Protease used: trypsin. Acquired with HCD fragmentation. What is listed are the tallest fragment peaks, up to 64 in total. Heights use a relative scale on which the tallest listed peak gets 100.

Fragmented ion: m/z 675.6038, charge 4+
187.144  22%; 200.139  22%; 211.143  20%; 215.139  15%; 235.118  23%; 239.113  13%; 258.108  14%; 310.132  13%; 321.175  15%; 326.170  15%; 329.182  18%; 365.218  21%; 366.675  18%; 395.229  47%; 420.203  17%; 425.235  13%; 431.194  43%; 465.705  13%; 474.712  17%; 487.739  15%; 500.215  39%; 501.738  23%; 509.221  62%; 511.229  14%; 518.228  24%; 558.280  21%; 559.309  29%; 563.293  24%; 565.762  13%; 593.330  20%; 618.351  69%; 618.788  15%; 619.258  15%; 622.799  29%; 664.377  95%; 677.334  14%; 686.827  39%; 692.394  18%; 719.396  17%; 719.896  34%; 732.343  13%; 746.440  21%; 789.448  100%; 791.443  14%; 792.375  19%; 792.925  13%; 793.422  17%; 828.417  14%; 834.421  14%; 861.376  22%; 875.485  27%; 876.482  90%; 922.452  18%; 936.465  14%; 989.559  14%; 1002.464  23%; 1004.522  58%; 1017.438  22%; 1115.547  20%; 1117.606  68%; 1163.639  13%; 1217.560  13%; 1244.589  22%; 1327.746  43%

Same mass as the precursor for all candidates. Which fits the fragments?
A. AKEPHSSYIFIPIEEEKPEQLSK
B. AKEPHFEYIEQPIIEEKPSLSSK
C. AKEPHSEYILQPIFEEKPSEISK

Candidate B.

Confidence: 99%
Matched peaks:
y3 +SSK 321.175
y6 +PSL 618.351
y7 +K 746.440
y8 +E 875.485
y9 +E 1004.522
y10 +I 1117.606
y10^2 559.309
y12 +PI 1327.746
y12^2 664.377
y14^2 +EQ 792.925
b2 +AK 200.139
b3 +E 329.182
b5 +PH 563.293
b7^2 +FE 420.203
b8 +Y 1002.464
b8^2 501.738
b9 +I 1115.547
b9^2 558.280
b10 +E 1244.589
b10^2 622.799
b11^2 +Q 686.827
y13-18^2 719.396
y13-17^2 719.896
int PI 211.143
int PH 235.118
int EQ 258.108
int EPHF 511.229
y14^2 iso1 793.422